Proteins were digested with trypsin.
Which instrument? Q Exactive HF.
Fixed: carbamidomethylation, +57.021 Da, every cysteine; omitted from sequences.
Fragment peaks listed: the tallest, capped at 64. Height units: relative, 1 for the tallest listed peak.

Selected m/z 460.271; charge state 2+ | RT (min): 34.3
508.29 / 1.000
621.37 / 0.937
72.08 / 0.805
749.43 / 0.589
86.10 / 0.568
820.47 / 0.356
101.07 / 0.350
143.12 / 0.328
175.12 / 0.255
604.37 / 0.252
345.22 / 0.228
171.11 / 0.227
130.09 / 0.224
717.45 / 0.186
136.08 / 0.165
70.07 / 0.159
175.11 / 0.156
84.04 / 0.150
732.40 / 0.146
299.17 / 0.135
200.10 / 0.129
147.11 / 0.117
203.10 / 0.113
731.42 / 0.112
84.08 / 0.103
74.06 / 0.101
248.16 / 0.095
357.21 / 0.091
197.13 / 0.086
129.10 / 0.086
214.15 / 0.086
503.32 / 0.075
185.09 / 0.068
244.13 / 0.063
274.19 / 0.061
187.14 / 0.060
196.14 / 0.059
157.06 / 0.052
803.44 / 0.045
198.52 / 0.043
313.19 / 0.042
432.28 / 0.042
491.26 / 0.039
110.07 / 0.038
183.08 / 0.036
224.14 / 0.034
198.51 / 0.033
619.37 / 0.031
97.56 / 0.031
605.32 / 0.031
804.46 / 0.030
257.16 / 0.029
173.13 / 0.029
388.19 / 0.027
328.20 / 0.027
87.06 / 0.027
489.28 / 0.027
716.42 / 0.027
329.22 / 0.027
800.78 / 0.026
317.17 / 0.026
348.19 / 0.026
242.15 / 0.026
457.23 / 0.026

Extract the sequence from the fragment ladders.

For precursor m/z 460.271 and charge 2+: neutral mass 918.527 Da.

y series read C-terminus first; origin at water plus a proton (19.018):
y1 175.12: +156.10 = R
y2 274.19: +99.07 = V
y3 345.22: +71.03 = A
y4 508.29: +163.07 = Y
y5 621.37: +113.08 = L/I
y6 749.43: +128.06 = Q
y7 820.47: +71.04 = A
Taking the last y ion from MH+ leaves 99.06 = V

The b-ion series, read from the N-terminus, with a start of 1.007 (one proton):
b2 171.11: +170.10 = possibly A + V, or G + L/I (order not shown)
b3 299.17: +128.06 = Q

This spectrum was matched to VAQIYAVR, which has a computed mass of 918.529 Da. These steps cannot tell L from I.

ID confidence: 99%
Identified fragments: imm V 72.08 | imm Q-NH3 84.04 | imm L/I 86.10 | imm Q 101.07 | imm Y 136.08 | a2+ 143.12 | b2+ 171.11 | y1+ 175.12 | internal AQ 200.10 | internal QI-CO 214.15 | internal QI 242.15 | y2-NH3+ 257.16 | y2+ 274.19 | b3+ 299.17 | internal AQI 313.19 | y3-NH3+ 328.20 | y3+ 345.22 | internal IYA 348.19 | y4-NH3+ 491.26 | y4+ 508.29 | y5+ 621.37 | y6-NH3+ 732.40 | y6+ 749.43 | y7-NH3+ 803.44 | y7+ 820.47